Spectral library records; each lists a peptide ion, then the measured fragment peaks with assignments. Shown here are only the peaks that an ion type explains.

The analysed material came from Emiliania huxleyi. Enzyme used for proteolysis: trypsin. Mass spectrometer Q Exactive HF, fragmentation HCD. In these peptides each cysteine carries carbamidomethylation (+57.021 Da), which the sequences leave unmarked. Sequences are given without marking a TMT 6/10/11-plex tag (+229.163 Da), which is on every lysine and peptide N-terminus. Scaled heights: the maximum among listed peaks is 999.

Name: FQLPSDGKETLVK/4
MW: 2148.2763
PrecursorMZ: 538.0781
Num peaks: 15
102.055 48 immonium E
120.081 380 immonium F
157.097 49 int. PS-CO
185.092 54 int. PS
230.170 999 cleaved tag
349.244 59 a1
376.276 723 y1
377.239 242 b1
475.345 296 y2
477.303 84 a2
505.298 541 b2
588.428 60 y3
590.387 74 a3
616.903 75 y7(2+)
618.382 182 b3
Assignment confidence: 99%

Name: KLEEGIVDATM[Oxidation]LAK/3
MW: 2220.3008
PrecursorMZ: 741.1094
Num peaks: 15
230.171 999 cleaved tag
294.218 89 b1(2+)
376.276 570 y1
415.281 235 b3(2+)
447.313 453 y2
479.803 247 b4(2+)
508.314 533 b5(2+)
560.397 230 y3
564.855 247 b6(2+)
614.390 133 b7(2+)
643.434 164 y4-CH4SO
671.903 469 b8(2+)
744.482 79 y5-CH4SO
930.547 68 y7-CH4SO
1015.620 73 b5
Assignment confidence: 99%